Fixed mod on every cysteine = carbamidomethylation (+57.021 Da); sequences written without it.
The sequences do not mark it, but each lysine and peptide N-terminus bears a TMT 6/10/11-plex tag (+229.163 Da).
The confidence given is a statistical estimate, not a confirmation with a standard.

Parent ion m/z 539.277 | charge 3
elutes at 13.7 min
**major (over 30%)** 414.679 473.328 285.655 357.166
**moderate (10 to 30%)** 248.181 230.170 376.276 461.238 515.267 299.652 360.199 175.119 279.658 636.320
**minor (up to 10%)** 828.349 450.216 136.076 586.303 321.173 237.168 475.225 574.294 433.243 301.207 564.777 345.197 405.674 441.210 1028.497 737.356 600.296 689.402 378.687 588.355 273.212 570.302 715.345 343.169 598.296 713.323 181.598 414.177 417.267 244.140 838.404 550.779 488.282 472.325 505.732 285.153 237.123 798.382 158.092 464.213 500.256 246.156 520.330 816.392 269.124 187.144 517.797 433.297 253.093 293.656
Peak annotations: {"414.68": "b5++", "473.33": "y2", "357.17": "b4++", "230.17": "intact tag", "376.28": "y1", "461.24": "b2", "299.65": "b3++", "828.35": "b5", "237.17": "y2++", "433.24": "a2", "301.21": "b1", "405.67": "b5-H2O++", "689.40": "y4", "588.36": "y3", "273.21": "a1", "570.30": "a3", "598.30": "b3", "713.32": "b4", "505.73": "b7-H2O++", "464.21": "b6++", "253.09": "int HD"}
Candidate: ACHDDVTDPK - 99%
Modified residues: only the fixed ones
Monoisotopic mass: 1614.8078 Da
Bond coverage: 9 of 9
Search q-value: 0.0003

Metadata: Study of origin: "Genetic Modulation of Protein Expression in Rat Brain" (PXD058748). Species sampled: Rattus norvegicus. Conditions of this sample: material: whole brain. Enzyme: trypsin. Recorded with HCD fragmentation (instrument: Orbitrap Fusion).